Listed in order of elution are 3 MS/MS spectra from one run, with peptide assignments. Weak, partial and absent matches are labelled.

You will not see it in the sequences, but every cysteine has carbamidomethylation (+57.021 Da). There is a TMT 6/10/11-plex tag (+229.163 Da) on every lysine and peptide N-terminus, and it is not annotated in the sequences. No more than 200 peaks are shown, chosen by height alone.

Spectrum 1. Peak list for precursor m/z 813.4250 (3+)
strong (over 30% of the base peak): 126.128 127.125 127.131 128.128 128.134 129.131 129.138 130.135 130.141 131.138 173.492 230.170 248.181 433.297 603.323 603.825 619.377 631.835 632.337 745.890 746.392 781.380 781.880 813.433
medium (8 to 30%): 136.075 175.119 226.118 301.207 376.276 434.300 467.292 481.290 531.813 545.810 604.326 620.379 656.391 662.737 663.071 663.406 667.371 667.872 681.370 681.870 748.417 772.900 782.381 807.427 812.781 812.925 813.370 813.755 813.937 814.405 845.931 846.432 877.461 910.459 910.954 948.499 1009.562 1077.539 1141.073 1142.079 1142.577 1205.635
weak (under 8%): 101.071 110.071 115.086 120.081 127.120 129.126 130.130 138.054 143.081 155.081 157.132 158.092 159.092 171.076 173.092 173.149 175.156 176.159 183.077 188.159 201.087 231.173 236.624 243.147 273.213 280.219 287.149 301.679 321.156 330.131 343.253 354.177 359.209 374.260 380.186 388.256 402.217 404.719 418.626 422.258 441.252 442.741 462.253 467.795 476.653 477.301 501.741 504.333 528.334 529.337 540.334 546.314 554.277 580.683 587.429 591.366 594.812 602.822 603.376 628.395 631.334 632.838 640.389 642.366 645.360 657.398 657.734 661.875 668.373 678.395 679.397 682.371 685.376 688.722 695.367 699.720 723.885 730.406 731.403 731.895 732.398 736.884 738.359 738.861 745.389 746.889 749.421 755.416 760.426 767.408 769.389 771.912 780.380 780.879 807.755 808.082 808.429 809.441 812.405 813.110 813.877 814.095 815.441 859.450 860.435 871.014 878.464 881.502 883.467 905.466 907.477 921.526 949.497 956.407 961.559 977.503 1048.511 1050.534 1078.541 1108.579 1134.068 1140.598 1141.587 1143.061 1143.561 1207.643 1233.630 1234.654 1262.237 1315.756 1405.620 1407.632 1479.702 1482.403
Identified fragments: 126.128 reporter; 127.120 reporter; 127.125 reporter; 127.131 reporter; 128.128 reporter; 128.134 reporter; 129.126 reporter; 129.131 reporter; 129.138 reporter; 130.130 reporter; 130.135 reporter; 130.141 reporter; 131.138 reporter; 159.092 W immonium; 173.092 internal-EA-28; 183.077 internal-EA-18; 201.087 internal-EA; 230.170 intact tag; 231.173 intact tag 13C; 301.679 y3-17^2; 330.131 internal-EAE; 376.276 y1; 388.256 b3^2; 433.297 y2; 434.300 y2 13C; 481.290 b5^2; 545.810 b6^2; 546.314 b6^2 13C; 587.429 b1; 594.812 b7-17^2; 603.323 b7^2; 603.825 b7^2 13C; 604.326 b7^2 13C2; 619.377 y3; 620.379 y3 13C; 631.835 b8^2; 632.337 b8^2 13C; 632.838 b8^2 13C2; 681.370 b9^2; 681.870 b9^2 13C; 682.371 b9^2 13C2; 730.406 y4-18; 736.884 b10-18^2; 745.890 b10^2; 746.392 b10^2 13C; 746.889 b10^2 13C2; 748.417 y4; 749.421 y4 13C; 772.900 b11-17^2; 807.427 p-18^3; 807.755 p-18^3 13C; 845.931 b12^2; 846.432 b12^2 13C; 859.450 y5-18; 860.435 y5-17; 877.461 y5; 878.464 y5 13C; 910.459 b13^2; 910.954 b13^2 13C; 948.499 y6; 949.497 y6 13C; 1077.539 y7; 1078.541 y7 13C; 1205.635 b7; 1233.630 y9
Leading candidate: KTSGEEN(deam)GVEAEEWGK 99%
Mods: deamidation on N7 | Calculated monoisotopic mass: 2437.2581 Da

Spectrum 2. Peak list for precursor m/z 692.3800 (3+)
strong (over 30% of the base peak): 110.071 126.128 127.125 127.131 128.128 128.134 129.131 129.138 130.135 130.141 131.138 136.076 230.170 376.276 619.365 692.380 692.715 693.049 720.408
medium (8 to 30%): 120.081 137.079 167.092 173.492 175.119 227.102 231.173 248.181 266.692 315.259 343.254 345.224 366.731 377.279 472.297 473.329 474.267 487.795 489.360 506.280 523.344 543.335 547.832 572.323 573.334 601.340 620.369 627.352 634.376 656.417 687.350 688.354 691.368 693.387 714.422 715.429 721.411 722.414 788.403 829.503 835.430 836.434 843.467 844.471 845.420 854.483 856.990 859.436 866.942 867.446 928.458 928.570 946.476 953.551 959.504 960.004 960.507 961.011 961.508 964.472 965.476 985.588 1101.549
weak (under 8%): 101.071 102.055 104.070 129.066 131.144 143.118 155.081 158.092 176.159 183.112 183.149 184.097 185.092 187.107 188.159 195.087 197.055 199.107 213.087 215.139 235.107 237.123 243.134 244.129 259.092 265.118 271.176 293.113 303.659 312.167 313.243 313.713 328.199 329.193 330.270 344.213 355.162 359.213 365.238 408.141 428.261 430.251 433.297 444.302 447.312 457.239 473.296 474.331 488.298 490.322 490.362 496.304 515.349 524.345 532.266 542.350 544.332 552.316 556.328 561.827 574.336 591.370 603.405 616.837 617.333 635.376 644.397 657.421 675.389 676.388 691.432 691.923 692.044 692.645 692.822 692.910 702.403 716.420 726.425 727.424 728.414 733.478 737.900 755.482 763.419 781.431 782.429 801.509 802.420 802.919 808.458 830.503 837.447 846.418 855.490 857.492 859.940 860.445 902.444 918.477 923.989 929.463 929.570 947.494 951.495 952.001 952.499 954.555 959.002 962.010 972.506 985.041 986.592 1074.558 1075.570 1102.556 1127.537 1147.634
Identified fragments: 102.055 E immonium; 126.128 reporter; 127.125 reporter; 127.131 reporter; 128.128 reporter; 128.134 reporter; 129.131 reporter; 129.138 reporter; 130.135 reporter; 130.141 reporter; 131.138 reporter; 131.144 reporter; 230.170 intact tag; 231.173 intact tag 13C; 315.259 a1; 343.254 b1; 366.731 y4^2; 376.276 y1; 377.279 y1 13C; 444.302 a2; 472.297 b2; 473.296 b2 13C; 552.316 y7^2; 601.340 b3; 616.837 y8^2; 617.333 y8^2 13C; 692.380 p^3; 692.715 p^3 13C; 693.049 p^3 13C2; 693.387 p^3 13C3; 714.422 b4; 737.900 y10^2; 802.420 y11^2; 802.919 y11^2 13C; 843.467 b5; 844.471 b5 13C; 866.942 y12^2; 867.446 y12^2 13C; 972.506 b6
Leading candidate: IEELEETNRNLQ(deam)K 40%; else IEELEETN(deam)RNLQK 35%; else IEELEETNRN(deam)LQK 20%
Localization is not certain.

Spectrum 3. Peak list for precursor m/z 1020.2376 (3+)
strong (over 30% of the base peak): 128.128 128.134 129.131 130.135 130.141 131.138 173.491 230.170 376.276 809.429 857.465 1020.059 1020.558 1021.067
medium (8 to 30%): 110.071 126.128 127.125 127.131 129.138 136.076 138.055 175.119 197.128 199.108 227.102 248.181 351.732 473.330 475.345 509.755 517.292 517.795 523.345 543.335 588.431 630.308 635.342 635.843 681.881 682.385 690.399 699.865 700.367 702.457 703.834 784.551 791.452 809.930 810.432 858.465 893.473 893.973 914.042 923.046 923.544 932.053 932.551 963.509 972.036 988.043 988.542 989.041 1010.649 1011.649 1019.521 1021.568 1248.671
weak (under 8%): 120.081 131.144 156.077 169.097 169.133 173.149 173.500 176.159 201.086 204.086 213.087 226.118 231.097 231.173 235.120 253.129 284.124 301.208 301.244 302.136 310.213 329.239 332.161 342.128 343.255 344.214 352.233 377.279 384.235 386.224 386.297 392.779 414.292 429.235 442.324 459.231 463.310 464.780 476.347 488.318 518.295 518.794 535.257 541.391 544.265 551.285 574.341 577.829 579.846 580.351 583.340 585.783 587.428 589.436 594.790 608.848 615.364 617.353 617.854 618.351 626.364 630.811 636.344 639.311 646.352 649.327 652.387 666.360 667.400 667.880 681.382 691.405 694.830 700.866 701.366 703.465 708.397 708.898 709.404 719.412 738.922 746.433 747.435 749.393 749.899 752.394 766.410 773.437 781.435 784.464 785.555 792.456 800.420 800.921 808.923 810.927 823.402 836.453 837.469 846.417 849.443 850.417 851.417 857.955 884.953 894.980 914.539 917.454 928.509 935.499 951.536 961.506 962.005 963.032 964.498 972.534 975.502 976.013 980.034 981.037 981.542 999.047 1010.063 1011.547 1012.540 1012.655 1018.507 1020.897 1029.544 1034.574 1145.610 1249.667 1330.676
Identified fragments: 120.081 F immonium; 126.128 reporter; 127.125 reporter; 127.131 reporter; 128.128 reporter; 128.134 reporter; 129.131 reporter; 129.138 reporter; 130.135 reporter; 130.141 reporter; 131.138 reporter; 131.144 reporter; 136.076 Y immonium; 230.170 intact tag; 231.173 intact tag 13C; 284.124 internal-DPA; 310.213 internal-PVL; 332.161 internal-PAY; 376.276 y1; 377.279 y1 13C; 392.779 y5^2; 475.345 y2; 476.347 y2 13C; 579.846 b8^2; 580.351 b8^2 13C; 588.431 y3; 589.436 y3 13C; 615.364 b9^2; 708.397 b11^2; 708.898 b11^2 13C; 709.404 b11^2 13C2; 784.551 y5; 785.555 y5 13C; 800.420 b13-18^2; 800.921 b13-18^2 13C; 809.429 b13^2; 809.930 b13^2 13C; 810.432 b13^2 13C2; 810.927 b13^2 13C3; 849.443 b14-17^2; 857.955 b14^2; 884.953 b15-17^2; 893.473 b15^2; 893.973 b15^2 13C; 1010.649 y7; 1011.649 y7 13C; 1012.655 y7 13C2
Leading candidate: FRVLAVNEAGESDPAYVPEPVLVK as its M+1 isotope 90%
Mods: only the fixed ones | Calculated monoisotopic mass: 3056.6952 Da

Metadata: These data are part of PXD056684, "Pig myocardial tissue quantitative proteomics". Species: Sus scrofa domesticus. Recorded for this sample: strain: Large White; material: myocardial tissue. Digestion enzyme: trypsin. Mass spectrometer: Orbitrap Fusion. Fragmentation method: HCD.